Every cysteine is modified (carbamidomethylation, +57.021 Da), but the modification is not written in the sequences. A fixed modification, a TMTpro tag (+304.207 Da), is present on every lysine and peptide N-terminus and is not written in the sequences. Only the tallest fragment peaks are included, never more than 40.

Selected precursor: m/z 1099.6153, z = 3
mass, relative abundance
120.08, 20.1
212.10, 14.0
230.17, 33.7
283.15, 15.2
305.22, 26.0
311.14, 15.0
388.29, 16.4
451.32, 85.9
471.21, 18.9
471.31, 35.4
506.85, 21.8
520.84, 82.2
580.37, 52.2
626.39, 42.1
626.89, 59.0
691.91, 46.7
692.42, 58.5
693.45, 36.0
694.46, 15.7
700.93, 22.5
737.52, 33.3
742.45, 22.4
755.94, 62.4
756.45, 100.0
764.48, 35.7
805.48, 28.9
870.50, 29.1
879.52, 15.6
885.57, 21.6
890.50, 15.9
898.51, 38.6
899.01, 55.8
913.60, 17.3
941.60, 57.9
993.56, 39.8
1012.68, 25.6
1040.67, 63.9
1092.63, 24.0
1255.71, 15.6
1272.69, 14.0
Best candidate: KGFVPNMQVEGVFYVNDALEK, probability 0.99
Modifications: only the fixed ones; Monoisotopic mass: 3295.8097 Da; Matched intensity: 72%; Bond coverage: 16 of 20; Protein: RNA-splicing ligase RtcB homolog (Rtcb, Q99LF4); Organism: Mus musculus
Labelled peaks: y1 = 451.32, y2 = 580.37, y3 = 693.45, y4 = 764.48, y5 = 879.52, y6 = 993.56, y7 = 1092.63, y8 = 1255.71, b1 = 737.52, b3 = 941.60, b3^2+ = 471.31, b4 = 1040.67, b4^2+ = 520.84, b6^2+ = 626.39, b7^2+ = 691.91, b8^2+ = 755.94, b9^2+ = 805.48, b11^2+ = 898.51, a3 = 913.60, internal-PN = 212.10, internal-FY-CO = 283.15, internal-FY = 311.14, internal-PNMQ = 471.21, imm. F = 120.08, whole tag = 305.22, b6^2+ 13C = 626.89, b11^2+ 13C = 899.01

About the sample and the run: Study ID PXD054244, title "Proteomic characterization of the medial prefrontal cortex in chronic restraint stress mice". Derived from Mus musculus. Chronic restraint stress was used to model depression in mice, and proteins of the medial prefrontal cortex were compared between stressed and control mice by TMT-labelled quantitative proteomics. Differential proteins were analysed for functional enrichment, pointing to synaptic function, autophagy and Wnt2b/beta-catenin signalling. Recorded for this sample: material: medial prefrontal cortex. The peptides come from proteins digested with trypsin. Analysis was carried out on Orbitrap Fusion Lumos.